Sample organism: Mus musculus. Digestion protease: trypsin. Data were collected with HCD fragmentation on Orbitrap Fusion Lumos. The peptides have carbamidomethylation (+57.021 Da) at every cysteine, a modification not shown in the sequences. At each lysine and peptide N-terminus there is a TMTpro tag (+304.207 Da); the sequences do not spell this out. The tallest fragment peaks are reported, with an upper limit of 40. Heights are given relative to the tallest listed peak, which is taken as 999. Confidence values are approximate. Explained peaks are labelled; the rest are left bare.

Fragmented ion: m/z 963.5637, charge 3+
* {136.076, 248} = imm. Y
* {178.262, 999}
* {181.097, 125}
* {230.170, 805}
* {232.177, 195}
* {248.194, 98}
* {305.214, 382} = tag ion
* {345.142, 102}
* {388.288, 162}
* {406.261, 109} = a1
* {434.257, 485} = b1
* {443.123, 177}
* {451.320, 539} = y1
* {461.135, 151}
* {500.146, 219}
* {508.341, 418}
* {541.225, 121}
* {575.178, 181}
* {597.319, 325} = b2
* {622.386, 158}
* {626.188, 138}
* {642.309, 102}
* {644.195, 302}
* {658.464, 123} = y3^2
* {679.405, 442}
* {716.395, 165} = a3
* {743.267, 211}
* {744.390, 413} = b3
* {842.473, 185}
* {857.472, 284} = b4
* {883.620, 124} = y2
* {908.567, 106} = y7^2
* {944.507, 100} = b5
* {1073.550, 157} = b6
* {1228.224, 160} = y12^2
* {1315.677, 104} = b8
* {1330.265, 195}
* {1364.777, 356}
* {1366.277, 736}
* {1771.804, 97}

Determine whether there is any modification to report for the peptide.
No, none.

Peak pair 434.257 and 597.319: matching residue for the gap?
A difference of 163.062 is observed; it matches tyrosine (Y), residue mass 163.063.

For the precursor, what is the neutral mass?
Result 2887.669 Da; calc: (m/z − 1.00728) × 3.

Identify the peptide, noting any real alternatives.
EYFLSEIEEEKKK
Chance of being right: 0.99

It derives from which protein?
Kelch-like protein 41 (Klhl41, A2AUC9), residues 60 to 72.

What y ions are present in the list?
y1, y2, y3, y7 and y12.